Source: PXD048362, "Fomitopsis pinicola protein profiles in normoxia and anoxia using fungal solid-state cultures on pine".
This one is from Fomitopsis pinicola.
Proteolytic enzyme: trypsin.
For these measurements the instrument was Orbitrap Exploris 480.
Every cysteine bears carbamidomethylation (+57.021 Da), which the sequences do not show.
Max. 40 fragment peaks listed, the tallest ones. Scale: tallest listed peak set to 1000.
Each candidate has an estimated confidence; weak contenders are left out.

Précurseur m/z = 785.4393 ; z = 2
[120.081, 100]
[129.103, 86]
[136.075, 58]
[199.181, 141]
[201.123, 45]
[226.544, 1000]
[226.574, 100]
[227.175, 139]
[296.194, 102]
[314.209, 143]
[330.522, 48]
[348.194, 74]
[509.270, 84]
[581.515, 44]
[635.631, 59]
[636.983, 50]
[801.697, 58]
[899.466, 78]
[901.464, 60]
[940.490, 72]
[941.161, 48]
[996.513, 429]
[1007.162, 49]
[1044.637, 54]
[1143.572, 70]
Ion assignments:
- 996.513: y10
- 314.209: b3
- 199.181: a2
- 227.175: b2
- 296.194: b3-18
- 120.081: imm F
- 129.103: y1-18
- 509.270: y5
- 899.466: y9
- 348.194: internal SLF
- 1143.572: y11
- 136.075: imm Y
- 201.123: internal LS
Shortlist: {"LLSLFPGLGYAAGYK": "90%"}
Modified residues: none | Intensity explained: 49% | Cleavages seen: 6 of 14 | Residues whose order the peaks leave open: G7-Y10, A11-K15